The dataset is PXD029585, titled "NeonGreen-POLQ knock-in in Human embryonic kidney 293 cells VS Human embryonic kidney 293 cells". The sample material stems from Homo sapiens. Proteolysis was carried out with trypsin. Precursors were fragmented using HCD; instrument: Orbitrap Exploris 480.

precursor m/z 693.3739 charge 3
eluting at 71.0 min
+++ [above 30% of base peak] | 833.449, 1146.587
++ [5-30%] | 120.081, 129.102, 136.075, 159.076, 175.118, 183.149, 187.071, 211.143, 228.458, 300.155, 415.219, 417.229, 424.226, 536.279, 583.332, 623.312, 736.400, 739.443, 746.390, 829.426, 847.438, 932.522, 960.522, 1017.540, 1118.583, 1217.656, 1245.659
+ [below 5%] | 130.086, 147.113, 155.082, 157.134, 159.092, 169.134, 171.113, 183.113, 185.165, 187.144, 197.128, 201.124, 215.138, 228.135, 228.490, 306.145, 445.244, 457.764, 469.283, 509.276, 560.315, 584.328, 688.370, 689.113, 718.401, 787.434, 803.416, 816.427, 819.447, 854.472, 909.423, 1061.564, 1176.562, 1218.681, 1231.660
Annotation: immonium F at 120.081, immonium Y at 136.075, int. GE-CO at 159.076, int. VP-CO at 169.134, int. IG at 171.113, y1 at 175.118, int. IS-H2O at 183.113, int. PI-CO at 183.149, int. GE at 187.071, int. TI-CO at 187.144, int. VP at 197.128, int. IS at 201.124, int. PI at 211.143, int. TI at 215.138, int. LN at 228.135, int. IGE at 300.155, b7-H2O++ at 415.219, y7++ at 417.229, b7++ at 424.226, int. PISF at 445.244, y8-H2O++ at 457.764, b4 at 469.283, b9++ at 509.276, y4 at 536.279, b5 at 583.332, y5 at 623.312, a6 at 718.401, y6 at 736.400, b6 at 746.390, y7-NH3 at 816.427, a7 at 819.447, b7-H2O at 829.426, y7 at 833.449, b7 at 847.438, y8 at 932.522, b8 at 960.522, b9 at 1017.540, y9 at 1061.564, y10 at 1118.583, b10 at 1146.587, a11 at 1217.656, y11 at 1231.660, b11 at 1245.659
Proposed sequence: ARQLNYTIGEVPISFVDR (confidence 99%)
Modified residues: none | Matched intensity: 85% | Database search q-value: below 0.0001 | Protein match: Dolichol-phosphate mannosyltransferase subunit 1 (DPM1, O60762) | Location: 217-234 | Species: Homo sapiens